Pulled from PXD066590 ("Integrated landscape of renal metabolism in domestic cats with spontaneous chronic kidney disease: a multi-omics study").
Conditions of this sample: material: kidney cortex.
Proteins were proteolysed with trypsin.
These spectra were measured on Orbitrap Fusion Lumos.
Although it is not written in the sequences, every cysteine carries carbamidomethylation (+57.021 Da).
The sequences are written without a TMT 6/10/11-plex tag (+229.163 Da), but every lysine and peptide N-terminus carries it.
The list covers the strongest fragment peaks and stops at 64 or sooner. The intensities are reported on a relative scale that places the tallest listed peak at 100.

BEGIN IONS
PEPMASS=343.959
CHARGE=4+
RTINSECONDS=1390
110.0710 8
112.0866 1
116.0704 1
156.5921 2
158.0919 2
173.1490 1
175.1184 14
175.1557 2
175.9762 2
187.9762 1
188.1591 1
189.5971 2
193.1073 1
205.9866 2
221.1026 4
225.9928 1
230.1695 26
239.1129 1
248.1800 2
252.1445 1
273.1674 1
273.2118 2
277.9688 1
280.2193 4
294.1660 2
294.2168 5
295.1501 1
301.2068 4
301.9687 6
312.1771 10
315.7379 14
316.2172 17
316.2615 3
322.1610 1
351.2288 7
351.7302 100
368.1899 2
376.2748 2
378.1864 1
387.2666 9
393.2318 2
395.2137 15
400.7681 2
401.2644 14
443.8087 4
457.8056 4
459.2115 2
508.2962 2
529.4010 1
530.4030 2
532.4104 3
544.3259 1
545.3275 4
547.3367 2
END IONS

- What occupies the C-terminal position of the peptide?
  Arginine, R.

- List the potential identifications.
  {"KDVLM(+15.99)HR": "firm, 99%"}

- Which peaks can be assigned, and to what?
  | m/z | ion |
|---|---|
| 110.0710 | immonium H |
| 112.0866 | immonium R-17 |
| 156.5921 | y2^2 |
| 158.0919 | y1-17 |
| 175.1184 | y1 |
| 230.1695 | intact tag |
| 294.1660 | y2-18 |
| 294.2168 | b1^2 |
| 295.1501 | y2-17 |
| 312.1771 | y2 |
| 351.7302 | b2^2 |
| 395.2137 | y3-64 |
| 401.2644 | b3^2 |
| 457.8056 | b4^2 |
| 459.2115 | y3 |
| 508.2962 | y4-64 |

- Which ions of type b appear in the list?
  b1, b2, b3 and b4.

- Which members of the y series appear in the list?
  y1, y2 and y3.

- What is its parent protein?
  Cytosolic non-specific dipeptidase (CNDP2, A0ABI7X4T6), residues 302 to 308.

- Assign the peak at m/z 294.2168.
  Peak at m/z 294.2168, assigned b1^2: the first residue (K), charge 2+.